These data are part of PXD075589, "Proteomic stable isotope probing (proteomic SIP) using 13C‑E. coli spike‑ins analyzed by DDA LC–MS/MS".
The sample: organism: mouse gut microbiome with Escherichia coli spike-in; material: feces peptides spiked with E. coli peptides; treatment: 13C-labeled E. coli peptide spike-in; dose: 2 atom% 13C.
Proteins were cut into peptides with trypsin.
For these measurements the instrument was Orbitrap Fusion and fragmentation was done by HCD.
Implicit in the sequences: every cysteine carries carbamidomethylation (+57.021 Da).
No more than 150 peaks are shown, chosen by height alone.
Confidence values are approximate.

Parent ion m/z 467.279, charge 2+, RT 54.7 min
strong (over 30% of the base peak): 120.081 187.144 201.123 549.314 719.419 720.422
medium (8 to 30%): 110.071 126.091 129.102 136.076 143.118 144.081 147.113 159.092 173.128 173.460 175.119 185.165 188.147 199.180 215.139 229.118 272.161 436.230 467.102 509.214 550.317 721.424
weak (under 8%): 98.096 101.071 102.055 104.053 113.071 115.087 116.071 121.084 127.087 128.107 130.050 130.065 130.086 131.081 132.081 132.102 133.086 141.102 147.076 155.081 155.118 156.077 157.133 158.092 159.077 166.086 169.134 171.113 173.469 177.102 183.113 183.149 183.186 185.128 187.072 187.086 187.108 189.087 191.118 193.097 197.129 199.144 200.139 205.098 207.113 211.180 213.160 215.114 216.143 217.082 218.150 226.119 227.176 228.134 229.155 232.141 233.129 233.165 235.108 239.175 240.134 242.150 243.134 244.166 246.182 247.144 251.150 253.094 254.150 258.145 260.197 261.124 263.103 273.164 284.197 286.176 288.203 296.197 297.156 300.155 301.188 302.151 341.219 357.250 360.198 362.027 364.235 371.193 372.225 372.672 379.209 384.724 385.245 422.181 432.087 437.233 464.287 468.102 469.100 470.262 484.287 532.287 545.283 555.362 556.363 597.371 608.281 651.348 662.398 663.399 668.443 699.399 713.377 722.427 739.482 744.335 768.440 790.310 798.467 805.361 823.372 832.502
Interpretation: TLGIIGFGR
Match probability: 50%
Close rivals: TLGLIGFGR (50%)
Leucine and isoleucine cannot be told apart here.
Neutral mass: 932.543 Da
Peak annotations under the best match:
120.081 → immonium F
121.084 → immonium F+i
143.118 → int LG-CO
158.092 → y1-NH3
171.113 → int LG
175.119 → y1
177.102 → int GF-CO
187.144 → a2
188.147 → a2+i
197.129 → b2-H2O
199.180 → int II-CO
205.098 → int GF
215.114 → y2-NH3
215.139 → b2
216.143 → b2+i
227.176 → int II
232.141 → y2
244.166 → a3
254.150 → b3-H2O
272.161 → b3
273.164 → b3+i
284.197 → int LGI
341.219 → int GIIG
357.250 → a4
379.209 → y3
385.245 → b4
436.230 → y4
437.233 → y4+i
532.287 → y5-NH3
549.314 → y5
550.317 → y5+i
662.398 → y6
663.399 → y6+i
719.419 → y7
720.422 → y7+i
721.424 → y7+2i
722.427 → y7+3i
832.502 → y8